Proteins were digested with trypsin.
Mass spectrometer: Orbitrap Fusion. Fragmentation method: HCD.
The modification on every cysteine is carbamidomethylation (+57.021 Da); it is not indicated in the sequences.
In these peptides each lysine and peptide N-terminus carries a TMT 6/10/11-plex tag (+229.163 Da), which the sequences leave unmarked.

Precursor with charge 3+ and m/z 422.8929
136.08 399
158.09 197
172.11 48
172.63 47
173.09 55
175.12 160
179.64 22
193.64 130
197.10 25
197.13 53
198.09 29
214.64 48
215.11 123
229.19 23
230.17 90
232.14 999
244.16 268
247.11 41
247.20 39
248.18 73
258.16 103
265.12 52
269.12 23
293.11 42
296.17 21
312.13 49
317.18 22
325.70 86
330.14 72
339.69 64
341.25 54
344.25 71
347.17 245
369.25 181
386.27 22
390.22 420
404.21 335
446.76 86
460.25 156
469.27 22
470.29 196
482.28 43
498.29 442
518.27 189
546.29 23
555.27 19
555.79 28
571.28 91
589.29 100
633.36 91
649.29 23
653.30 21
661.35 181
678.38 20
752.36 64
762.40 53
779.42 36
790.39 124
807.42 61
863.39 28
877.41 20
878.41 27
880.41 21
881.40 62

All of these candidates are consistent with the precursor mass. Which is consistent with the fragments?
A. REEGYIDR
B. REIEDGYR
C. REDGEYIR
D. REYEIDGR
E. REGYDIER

D. b and y ions matched: 6 for A, 6 for B, 6 for C, 15 for D and 6 for E.

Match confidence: confident, 99%
What each peak is:
- 175.12: y1 +R
- 232.14: y2 +G
- 347.17: y3 +D
- 460.25: y4 +I
- 589.29: y5 +E
- 197.10: y5 3+
- 752.36: y6 +Y
- 881.40: y7 +E
- 386.27: b1 +R
- 193.64: b1 2+
- 258.16: b2 2+ +E
- 678.38: b3 +Y
- 339.69: b3 2+
- 807.42: b4 +E
- 404.21: b4 2+
- 518.27: b6 2+ +ID
- 158.09: y1-NH3
- 215.11: y2-NH3
- 330.14: y3-NH3
- 571.28: y5-H2O
- 863.39: y7-H2O
- 498.29: b2-NH3
- 661.35: b3-NH3
- 790.39: b4-NH3
- 779.42: a4
- 265.12: int(EY-CO)
- 293.11: int(EY)
- 136.08: imm(Y)
- 230.17: intact tag